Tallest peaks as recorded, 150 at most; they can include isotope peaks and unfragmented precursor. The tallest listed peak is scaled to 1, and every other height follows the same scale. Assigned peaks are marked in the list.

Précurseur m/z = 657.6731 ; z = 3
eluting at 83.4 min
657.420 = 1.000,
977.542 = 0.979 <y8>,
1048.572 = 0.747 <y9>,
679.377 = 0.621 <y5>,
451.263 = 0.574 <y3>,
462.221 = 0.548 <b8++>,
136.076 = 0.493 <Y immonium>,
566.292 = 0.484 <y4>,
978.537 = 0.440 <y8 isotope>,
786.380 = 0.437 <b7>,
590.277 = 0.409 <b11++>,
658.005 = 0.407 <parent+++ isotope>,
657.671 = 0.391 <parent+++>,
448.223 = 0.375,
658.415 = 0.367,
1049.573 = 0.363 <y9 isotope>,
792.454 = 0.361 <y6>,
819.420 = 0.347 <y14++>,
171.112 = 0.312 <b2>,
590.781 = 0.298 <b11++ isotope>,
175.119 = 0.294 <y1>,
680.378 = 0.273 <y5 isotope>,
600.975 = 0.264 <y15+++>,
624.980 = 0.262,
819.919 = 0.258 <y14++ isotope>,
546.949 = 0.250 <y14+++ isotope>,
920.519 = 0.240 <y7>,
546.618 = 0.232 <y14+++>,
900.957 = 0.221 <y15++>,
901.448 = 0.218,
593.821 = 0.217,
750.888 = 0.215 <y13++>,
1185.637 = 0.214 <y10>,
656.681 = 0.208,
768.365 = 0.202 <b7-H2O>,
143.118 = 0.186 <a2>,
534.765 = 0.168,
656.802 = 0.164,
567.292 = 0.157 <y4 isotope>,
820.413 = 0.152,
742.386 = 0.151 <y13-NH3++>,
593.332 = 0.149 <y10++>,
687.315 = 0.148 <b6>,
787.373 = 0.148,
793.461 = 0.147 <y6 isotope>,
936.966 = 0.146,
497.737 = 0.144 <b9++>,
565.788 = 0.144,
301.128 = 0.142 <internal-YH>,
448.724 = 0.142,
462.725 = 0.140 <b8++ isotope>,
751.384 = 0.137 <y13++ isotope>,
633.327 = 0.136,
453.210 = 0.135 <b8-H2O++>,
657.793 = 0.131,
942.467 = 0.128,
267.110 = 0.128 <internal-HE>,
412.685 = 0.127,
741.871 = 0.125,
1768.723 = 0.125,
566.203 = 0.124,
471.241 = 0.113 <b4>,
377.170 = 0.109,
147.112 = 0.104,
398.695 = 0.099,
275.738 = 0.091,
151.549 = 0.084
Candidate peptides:
1. VAYHESVHAGQLLDYLR - almost certain, 99%
Mods: none | Elemental formula: C89H135N25O26 | Calculated mass: 1970.0010 Da | Mass error: -1.8 ppm | Intensity explained: 71% | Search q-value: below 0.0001 | Neutral mass: 1969.997 Da | Residues whose order the peaks leave open: V1-A2, E5-S6, Y15-L16

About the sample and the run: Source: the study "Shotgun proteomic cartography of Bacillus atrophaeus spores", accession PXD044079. The sample material stems from Bacillus atrophaeus ATCC 9372. Sample conditions: strain: ATCC 9372; material: spores; extract: SDS-PAGE single band, trypsin digest. Protease: trypsin. The mass spectrometer used for acquisition was Q Exactive HF.